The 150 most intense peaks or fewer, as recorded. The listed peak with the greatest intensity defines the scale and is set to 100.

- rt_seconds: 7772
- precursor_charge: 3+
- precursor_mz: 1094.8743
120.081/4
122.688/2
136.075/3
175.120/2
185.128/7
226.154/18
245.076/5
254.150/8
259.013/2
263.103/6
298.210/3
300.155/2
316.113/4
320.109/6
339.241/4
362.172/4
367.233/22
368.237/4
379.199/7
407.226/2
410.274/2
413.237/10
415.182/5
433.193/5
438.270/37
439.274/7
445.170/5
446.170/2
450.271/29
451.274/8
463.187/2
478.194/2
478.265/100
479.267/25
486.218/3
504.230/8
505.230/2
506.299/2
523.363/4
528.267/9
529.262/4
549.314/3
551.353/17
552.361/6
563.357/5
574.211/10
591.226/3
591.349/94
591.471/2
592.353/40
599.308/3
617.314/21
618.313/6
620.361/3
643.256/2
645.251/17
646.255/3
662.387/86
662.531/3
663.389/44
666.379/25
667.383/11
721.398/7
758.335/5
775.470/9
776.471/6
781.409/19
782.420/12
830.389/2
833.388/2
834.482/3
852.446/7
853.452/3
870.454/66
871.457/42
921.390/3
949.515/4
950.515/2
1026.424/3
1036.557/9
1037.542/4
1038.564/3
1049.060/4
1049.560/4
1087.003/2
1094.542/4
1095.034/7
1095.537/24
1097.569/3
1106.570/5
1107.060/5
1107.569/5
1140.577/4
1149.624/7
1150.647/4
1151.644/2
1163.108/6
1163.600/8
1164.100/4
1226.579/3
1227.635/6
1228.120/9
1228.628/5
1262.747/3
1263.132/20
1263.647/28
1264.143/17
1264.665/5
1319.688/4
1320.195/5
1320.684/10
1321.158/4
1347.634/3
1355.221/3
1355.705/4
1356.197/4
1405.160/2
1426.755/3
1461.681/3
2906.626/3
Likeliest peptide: [Gln->pyro-Glu]-QAFDEAIAELDTLGEESYKDSTLIMQLLR
Match confidence: 90%
Alternative assignments: -
Calculated mass: 3281.6013 Da | Precursor error: -0.1 ppm | Intensity explained: 10% | Bonds covered: 9 of 28 | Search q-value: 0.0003
Fragment assignments: 1263.132 = y22^2; 645.251 = b6; 574.211 = b5; 1163.600 = y20^2 isotope; 1227.635 = y21^2; 1163.108 = y20^2; 758.335 = b7; 1320.195 = y23^2 isotope; 445.170 = b4; 1106.570 = y19^2; 1049.560 = y18^2 isotope; 1319.688 = y23^2; 1164.100 = y20^2 2nd isotope; 1049.060 = y18^2; 120.081 = immonium F; 646.255 = b6 isotope; 1355.221 = y24^2; 1097.569 = y19-H2O^2; 136.075 = immonium Y; 446.170 = b4 isotope; 175.120 = y1

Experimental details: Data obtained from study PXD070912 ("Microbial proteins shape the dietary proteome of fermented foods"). Experimental condition: material: tempeh; extract: SDS lysate, S-Trap tryptic peptides. For digestion, trypsin was used. Instrument and fragmentation method: Orbitrap Exploris 480, HCD.